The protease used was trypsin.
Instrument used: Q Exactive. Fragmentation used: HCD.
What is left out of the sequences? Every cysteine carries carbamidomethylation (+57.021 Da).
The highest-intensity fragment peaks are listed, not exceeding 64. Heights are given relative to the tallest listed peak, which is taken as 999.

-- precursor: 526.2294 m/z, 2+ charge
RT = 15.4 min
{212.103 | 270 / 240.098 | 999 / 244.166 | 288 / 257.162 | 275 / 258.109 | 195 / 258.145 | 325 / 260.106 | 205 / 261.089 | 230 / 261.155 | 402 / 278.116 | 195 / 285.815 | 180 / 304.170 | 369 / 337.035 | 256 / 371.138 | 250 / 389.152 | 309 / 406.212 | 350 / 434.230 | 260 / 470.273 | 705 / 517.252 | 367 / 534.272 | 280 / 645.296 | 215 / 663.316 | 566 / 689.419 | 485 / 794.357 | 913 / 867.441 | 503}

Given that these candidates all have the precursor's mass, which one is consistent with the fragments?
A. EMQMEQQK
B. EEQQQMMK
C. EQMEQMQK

Answer: C
For the b and y ions, the match counts are 3 for A, 0 for B and 6 for C.

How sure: secure
Ion assignments:
  406.21 y3
  534.27 y4
  663.32 y5
  794.36 y6
  258.11 b2
  389.15 b3
  257.16 y2-H2O
  258.15 y2-NH3
  240.10 b2-H2O
  371.14 b3-H2O
  260.11 internal-QM
  261.09 internal-ME